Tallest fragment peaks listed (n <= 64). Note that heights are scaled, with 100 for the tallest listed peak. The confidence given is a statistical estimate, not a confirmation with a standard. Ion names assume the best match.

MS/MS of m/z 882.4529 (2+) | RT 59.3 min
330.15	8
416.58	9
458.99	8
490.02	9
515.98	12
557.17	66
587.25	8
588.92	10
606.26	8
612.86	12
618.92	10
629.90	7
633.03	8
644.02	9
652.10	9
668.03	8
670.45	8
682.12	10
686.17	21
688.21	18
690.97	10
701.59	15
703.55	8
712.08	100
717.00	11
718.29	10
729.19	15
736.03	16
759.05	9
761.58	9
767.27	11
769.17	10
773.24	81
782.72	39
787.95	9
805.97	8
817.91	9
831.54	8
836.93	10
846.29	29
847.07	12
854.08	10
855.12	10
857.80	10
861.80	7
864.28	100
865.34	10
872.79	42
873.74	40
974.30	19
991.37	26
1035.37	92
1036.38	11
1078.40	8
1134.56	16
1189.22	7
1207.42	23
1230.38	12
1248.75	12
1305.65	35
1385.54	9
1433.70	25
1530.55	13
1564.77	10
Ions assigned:
330.15: y3-NH3
458.99: b4
515.98: b5
557.17: y5
686.17: y6
712.08: b7-NH3
729.19: b7
773.24: y7
782.72: y14^2+
974.30: b9-NH3
991.37: b9
1035.37: y9
1036.38: y9 13C
1078.40: b10
1134.56: y10
1189.22: b11-H2O
1207.42: b11
1248.75: y11
1305.65: y12
1433.70: y13
1530.55: b14
1564.77: y14
Candidate: QAMQGNVYVSEPLISK
Confidence in the match: very high
Could also be: n/a
Molecular formula: C77H126N20O25S
Theoretical neutral mass: 1762.8924 Da
Share of listed intensity explained: 53%
Measured neutral mass: 1762.891 Da
Residues whose order the peaks leave open: Q1-A2, Y8-V9, P12-I14, S15-K16

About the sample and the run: Proteolysis: trypsin. Instrument: Orbitrap Fusion Lumos; fragmentation: CID. MS2 resolution: low (0.5 m/z tolerance).